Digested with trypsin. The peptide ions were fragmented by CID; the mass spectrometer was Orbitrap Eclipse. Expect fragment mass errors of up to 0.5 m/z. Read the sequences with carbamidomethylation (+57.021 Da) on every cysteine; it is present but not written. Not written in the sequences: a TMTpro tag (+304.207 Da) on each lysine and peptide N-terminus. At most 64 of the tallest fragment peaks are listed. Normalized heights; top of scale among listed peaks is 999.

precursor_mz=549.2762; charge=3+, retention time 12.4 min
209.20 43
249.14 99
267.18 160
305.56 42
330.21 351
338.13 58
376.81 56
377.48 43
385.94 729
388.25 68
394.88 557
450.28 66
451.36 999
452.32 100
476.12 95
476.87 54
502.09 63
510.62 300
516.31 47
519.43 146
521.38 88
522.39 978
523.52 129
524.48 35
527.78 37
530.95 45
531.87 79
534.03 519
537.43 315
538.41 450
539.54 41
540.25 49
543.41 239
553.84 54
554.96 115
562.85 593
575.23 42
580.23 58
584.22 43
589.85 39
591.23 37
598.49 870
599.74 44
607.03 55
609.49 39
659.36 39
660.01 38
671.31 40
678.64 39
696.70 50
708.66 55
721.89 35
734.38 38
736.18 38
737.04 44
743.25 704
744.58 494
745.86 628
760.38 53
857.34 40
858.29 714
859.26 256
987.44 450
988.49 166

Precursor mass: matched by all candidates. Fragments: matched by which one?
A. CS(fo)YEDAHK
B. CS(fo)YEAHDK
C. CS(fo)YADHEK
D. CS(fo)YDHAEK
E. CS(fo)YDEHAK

E, namely CS(fo)YDEHAK.

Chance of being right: 0.90
Peak labels:
y3^2+	330.21
y4^2+	394.88
y1	451.36
y2	522.39
y2 iso1	523.52
y6^2+	534.03
precursor-18^3+	543.41
b6^2+	562.85
b2	580.23
y7^2+	591.23
b7^2+	598.49
y3	659.36
b3	743.25
b4	858.29
b4 iso1	859.26
b5	987.44
b5 iso1	988.49